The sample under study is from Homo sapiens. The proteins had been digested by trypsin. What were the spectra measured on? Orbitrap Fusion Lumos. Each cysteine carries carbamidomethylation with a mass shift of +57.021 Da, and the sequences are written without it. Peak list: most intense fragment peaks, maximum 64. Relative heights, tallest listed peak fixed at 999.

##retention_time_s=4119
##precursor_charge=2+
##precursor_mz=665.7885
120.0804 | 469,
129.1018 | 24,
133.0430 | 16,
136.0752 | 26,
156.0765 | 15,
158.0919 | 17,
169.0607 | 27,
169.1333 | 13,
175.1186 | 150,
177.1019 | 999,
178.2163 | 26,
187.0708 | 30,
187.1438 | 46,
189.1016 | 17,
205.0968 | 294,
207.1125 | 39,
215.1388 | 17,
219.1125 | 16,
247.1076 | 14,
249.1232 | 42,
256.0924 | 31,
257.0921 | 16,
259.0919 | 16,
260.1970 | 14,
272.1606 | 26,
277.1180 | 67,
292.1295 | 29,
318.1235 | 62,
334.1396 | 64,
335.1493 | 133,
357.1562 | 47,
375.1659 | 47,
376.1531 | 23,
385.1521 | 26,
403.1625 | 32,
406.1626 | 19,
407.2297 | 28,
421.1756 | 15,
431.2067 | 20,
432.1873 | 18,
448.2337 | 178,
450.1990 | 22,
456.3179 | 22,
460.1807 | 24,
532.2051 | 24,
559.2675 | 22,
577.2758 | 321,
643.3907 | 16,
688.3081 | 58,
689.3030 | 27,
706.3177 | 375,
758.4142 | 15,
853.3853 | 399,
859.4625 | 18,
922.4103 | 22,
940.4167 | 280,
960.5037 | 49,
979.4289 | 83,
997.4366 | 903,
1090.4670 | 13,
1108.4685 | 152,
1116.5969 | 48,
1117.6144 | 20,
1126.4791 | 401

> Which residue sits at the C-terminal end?
Arginine (R)

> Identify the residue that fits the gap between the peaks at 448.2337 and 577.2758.
With a residue mass of 129.0426, glutamate (E) matches the gap of 129.0421.

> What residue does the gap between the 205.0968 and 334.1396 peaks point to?
Gap: 129.0428 | Match: glutamate (E) | Residue mass: 129.0426

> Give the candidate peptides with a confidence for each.
GFEGSFEELCR
Confidence in the match: confident

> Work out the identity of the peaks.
{"immonium F": 120.08, "immonium C(cam)": 133.04, "y1-NH3": 158.09, "internal EG-H2O": 169.06, "y1": 175.12, "a2": 177.10, "internal EG": 187.07, "b2": 205.10, "internal FE-CO": 249.12, "internal EE": 259.09, "internal FE": 277.12, "internal GSF": 292.13, "y2-NH3": 318.12, "b3": 334.14, "y2": 335.15, "internal ELC-H2O": 385.15, "internal ELC": 403.16, "internal FEE": 406.16, "y3-NH3": 431.21, "y3": 448.23, "b5-H2O": 460.18, "internal EELC": 532.21, "y4-H2O": 559.27, "y4": 577.28, "y5-H2O": 688.31, "y5": 706.32, "y6": 853.39, "y7-H2O": 922.41, "y7": 940.42, "y8-H2O": 979.43, "y8": 997.44, "y9-H2O": 1108.47, "y9": 1126.48}

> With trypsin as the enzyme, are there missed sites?
The peptide contains none.